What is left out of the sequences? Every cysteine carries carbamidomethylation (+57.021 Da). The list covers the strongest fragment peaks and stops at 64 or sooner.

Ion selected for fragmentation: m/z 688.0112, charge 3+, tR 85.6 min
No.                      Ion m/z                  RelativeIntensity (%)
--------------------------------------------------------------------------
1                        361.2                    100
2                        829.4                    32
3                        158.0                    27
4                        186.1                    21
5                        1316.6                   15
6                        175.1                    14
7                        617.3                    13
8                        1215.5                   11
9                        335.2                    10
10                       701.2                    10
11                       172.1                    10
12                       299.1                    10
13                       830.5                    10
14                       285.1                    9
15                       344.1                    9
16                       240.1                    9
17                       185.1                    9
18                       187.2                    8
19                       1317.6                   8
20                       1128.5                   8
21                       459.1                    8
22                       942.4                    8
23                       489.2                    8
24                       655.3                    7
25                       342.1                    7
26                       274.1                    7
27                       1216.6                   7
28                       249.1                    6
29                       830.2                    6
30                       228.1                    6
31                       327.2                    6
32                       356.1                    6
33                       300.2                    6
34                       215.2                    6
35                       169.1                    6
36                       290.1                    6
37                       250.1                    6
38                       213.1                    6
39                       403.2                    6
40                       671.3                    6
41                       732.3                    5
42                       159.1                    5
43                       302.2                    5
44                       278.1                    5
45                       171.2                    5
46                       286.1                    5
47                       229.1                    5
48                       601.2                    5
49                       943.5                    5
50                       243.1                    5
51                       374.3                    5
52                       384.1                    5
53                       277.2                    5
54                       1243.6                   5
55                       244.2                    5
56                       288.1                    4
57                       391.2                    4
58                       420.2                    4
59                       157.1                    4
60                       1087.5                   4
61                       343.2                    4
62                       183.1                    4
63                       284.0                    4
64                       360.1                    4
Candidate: NAIGNYITSGELPDENARK 99%
Mods: none; Chemical formula: C87H140N26O32; Monoisotopic mass: 2061.0127 Da; Precursor mass error: -0.4 ppm; Bonds covered: 11 of 18; Protein's organism: Escherichia coli; Measured neutral mass: 2061.012 Da; Stretches of unproven order: N1-A2, N5-I7, G10-E11, E15-N16, A17-K19
Matched peaks:
a(2)	158.0
b(2)-NH3	169.1
b(2)	186.1
y(2)-H2O	285.1
b(3)	299.1
b(4)	356.1
y(3)	374.3
b(9)-H2O++ or b(9)-NH3++	459.1
y(5)	617.3
y(6)	732.3
y(7)	829.4
y(8)	942.4
y(8) 13C	943.5
y(10)	1128.5
y(11)	1215.5
y(12)	1316.6
y(12) 13C	1317.6

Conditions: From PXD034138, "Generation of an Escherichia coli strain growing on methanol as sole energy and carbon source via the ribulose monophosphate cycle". The biological source of the sample is Escherichia coli. Recorded for this sample: material: cells. Proteolysis was carried out with trypsin. The data come from Orbitrap Fusion Lumos. Low-resolution MS/MS; allow 0.5 m/z on fragment masses.